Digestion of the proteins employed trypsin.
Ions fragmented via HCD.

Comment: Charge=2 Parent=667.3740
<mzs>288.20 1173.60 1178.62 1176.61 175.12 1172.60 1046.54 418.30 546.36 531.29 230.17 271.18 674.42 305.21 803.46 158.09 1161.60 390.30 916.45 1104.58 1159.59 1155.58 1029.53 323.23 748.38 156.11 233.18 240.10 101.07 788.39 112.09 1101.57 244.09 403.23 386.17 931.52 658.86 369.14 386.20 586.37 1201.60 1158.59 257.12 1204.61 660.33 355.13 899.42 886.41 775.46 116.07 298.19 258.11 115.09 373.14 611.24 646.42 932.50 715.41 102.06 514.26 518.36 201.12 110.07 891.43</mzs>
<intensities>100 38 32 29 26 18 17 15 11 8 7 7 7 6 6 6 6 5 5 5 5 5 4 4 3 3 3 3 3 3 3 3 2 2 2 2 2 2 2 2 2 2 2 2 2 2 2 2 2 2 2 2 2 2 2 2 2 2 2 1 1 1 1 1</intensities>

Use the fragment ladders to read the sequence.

The precursor ion (m/z 667.3740, charge 2+) has a neutral mass of 1332.733 Da.

y series from the C-terminal end, starting value H2O + H+ (19.018):
y1 175.12: +156.10 = R
y2 288.20: +113.08 = L/I
y3 403.23: +115.03 = D
y4 531.29: +128.06 = Q
y5 660.33: +129.04 = E
y6 788.39: +128.06 = Q
y7 916.45: +128.06 = Q
MH+ - last y ion: 417.29 = L/I with the terminal +304.21

b ladder, read from the N-terminal end, beginning with a proton (1.007):
b1 418.30: +417.29 = L/I with the terminal +304.21
b2 546.36: +128.06 = Q
b3 674.42: +128.06 = Q
b4 803.46: +129.04 = E
b5 931.52: +128.06 = Q
b6 1046.54: +115.02 = D
Step from the last b ion to MH+ less water: 269.19 = tentatively L/I + R, order unknown

Matched peptide: [TMTpro]-LQQEQDLR. Calculated mass: 1332.732 Da. The mass differences alone cannot distinguish L from I.

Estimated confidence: 99%
Annotation: 288.20 = y2; 175.12 = y1; 1046.54 = b6; 418.30 = b1; 546.36 = b2; 531.29 = y4; 271.18 = y2-17; 674.42 = b3; 305.21 = whole tag; 803.46 = b4; 158.09 = y1-17; 390.30 = a1; 916.45 = y7; 1029.53 = b6-17; 240.10 = int(QE-18); 101.07 = imm. Q; 788.39 = y6; 112.09 = imm. R-17; 244.09 = int(QD); 403.23 = y3; 386.17 = int(QQE); 931.52 = b5; 658.86 = precursor-17^2; 386.20 = y3-17; 257.12 = int(QQ); 660.33 = y5; 355.13 = int(EQD-18); 899.42 = y7-17; 775.46 = a4; 258.11 = int(QE); 373.14 = int(EQD); 646.42 = a3; 102.06 = imm. E; 514.26 = y4-17; 518.36 = a2